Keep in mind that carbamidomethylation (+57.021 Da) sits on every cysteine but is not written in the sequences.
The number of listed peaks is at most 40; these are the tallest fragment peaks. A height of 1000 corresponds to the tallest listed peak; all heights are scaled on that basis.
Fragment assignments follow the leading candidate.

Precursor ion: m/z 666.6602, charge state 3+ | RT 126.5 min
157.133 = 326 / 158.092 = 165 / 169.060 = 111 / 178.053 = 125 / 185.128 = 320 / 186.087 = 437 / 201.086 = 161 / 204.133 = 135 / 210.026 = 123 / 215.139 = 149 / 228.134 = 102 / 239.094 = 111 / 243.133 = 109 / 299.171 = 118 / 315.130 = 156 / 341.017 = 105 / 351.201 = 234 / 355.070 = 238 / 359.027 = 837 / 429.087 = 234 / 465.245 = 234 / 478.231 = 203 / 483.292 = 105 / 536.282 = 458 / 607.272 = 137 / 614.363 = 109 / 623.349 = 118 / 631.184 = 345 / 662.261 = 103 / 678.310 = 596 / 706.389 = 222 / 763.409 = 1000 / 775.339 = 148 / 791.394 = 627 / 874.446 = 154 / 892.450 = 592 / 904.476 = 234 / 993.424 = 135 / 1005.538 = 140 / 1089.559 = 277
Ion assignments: 157.133 = int LA-CO; 158.092 = a2; 169.060 = b2-NH3; 185.128 = int LA; 186.087 = b2; 201.086 = int AE; 204.133 = y2; 215.139 = int EI-CO; 228.134 = int GGI; 243.133 = int EI; 299.171 = int IAN; 315.130 = b3; 351.201 = y3; 465.245 = y4; 536.282 = y5; 662.261 = b6-H2O; 706.389 = y7; 763.409 = y8; 775.339 = b7-H2O; 874.446 = y9-H2O; 892.450 = y9; 993.424 = b9; 1005.538 = y10
Candidate sequences:
* NAEFMSLAEIEGGIANFGK (confidence 99%)
Elemental formula: C88H136N22O29S
Calculated mass: 1996.9564 Da
Error: +1.2 ppm
Share of listed intensity explained: 56%
Backbone bonds with an ion: 10 of 18
Protein: Dihydrolipoyllysine-residue succinyltransferase component of 2-oxoglutarate dehydrogenase complex (sucB, Q9I3D2)
Position in protein: 290-308
Measured neutral mass: 1996.959 Da
Order not fixed by the main ion series: N1-A2, F4-E9, G13-I14, G18-K19

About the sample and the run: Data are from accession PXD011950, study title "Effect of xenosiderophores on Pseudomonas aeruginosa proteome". The analysed material came from Pseudomonas aeruginosa PAO1. Sample details: strain: PAO1; material: cell lysate; medium: iron-starvation medium. The peptides come from proteins digested with trypsin. Measurements were performed with Q Exactive as the instrument.